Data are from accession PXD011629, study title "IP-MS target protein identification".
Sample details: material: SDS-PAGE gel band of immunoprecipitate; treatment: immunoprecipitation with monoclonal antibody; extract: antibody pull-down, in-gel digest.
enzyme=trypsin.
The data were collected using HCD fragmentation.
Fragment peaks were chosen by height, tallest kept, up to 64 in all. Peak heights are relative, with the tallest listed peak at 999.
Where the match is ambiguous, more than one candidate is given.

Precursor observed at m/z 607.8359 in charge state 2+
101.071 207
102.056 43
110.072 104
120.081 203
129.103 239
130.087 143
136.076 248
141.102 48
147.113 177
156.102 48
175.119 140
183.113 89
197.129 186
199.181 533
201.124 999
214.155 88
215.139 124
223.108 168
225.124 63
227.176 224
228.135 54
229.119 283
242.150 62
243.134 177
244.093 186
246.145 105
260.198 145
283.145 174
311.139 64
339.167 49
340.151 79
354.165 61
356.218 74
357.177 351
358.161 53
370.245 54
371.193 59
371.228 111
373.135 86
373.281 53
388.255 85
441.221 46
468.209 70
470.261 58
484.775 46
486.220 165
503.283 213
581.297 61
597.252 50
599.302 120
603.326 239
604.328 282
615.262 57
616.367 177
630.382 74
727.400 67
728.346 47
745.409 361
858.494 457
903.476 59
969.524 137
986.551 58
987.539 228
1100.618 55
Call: DLQLEIDQLK
Probability correct: 99%
PTMs: none | Elemental formula: C53H91N13O19 | Calculated monoisotopic mass: 1213.6554 Da | Mass error: +1.5 ppm | Bonds covered: 8 of 9 | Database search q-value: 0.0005 | Precursor neutral mass: 1213.657 Da
What each peak is:
101.071 207 imm(Q)
102.056 43 imm(E)
110.072 104 unassigned
120.081 203 unassigned
129.103 239 y1-H2O
130.087 143 y1-NH3
136.076 248 unassigned
141.102 48 unassigned
147.113 177 y1
156.102 48 unassigned
175.119 140 unassigned
183.113 89 unassigned
197.129 186 unassigned
199.181 533 unassigned
201.124 999 a2
214.155 88 internal LQ-CO
215.139 124 internal LE-CO
223.108 168 unassigned
225.124 63 internal LE-H2O
227.176 224 unassigned
228.135 54 unassigned
229.119 283 b2
242.150 62 internal LQ
243.134 177 internal LE
244.093 186 internal DQ
246.145 105 unassigned
260.198 145 y2
283.145 174 unassigned
311.139 64 unassigned
339.167 49 b3-H2O
340.151 79 b3-NH3
354.165 61 unassigned
356.218 74 internal LEI
357.177 351 b3
358.161 53 internal EID
370.245 54 y3-H2O
371.193 59 internal QLE
371.228 111 y3-NH3
373.135 86 unassigned
373.281 53 unassigned
388.255 85 y3
441.221 46 unassigned
468.209 70 unassigned
470.261 58 b4
484.775 46 y8-H2O(2+)
486.220 165 internal EIDQ
503.283 213 y4
581.297 61 b5-H2O
597.252 50 unassigned
599.302 120 b5
603.326 239 unassigned
604.328 282 unassigned
615.262 57 unassigned
616.367 177 y5
630.382 74 unassigned
727.400 67 y6-H2O
728.346 47 unassigned
745.409 361 y6
858.494 457 y7
903.476 59 unassigned
969.524 137 y8-NH3
986.551 58 y8
987.539 228 unassigned
1100.618 55 unassigned